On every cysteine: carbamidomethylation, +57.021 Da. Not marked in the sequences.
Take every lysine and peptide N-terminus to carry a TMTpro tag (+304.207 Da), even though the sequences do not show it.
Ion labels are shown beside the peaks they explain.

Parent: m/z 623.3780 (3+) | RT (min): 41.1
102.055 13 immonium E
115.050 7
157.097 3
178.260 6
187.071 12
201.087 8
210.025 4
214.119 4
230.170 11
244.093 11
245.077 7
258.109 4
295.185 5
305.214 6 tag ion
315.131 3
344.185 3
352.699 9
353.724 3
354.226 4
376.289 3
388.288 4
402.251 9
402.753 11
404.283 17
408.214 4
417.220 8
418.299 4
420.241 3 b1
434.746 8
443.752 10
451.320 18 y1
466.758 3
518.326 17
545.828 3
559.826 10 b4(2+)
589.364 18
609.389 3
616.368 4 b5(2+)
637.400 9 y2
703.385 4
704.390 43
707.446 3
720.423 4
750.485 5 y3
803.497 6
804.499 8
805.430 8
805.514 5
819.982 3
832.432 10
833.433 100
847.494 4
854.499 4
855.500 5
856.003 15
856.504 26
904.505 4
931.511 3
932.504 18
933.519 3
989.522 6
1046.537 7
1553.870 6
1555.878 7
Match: DKEHLWK
Estimated probability: 0.90
Modifications: only the fixed ones | Formula: C68[13C]21H141N15[15N]6O21 | Theoretical neutral mass: 1867.1138 Da | Share of listed intensity explained: 12% | Protein's organism: Mus musculus | Neutral mass: 1867.112 Da | Order not fixed by the main ion series: K2-H4

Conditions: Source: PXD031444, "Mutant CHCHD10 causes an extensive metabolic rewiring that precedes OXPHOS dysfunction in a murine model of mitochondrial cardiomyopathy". Species: Mus musculus. Sample conditions: material: heart. The peptides come from proteins digested with trypsin. Spectra from Orbitrap Fusion Lumos, fragmentation method HCD.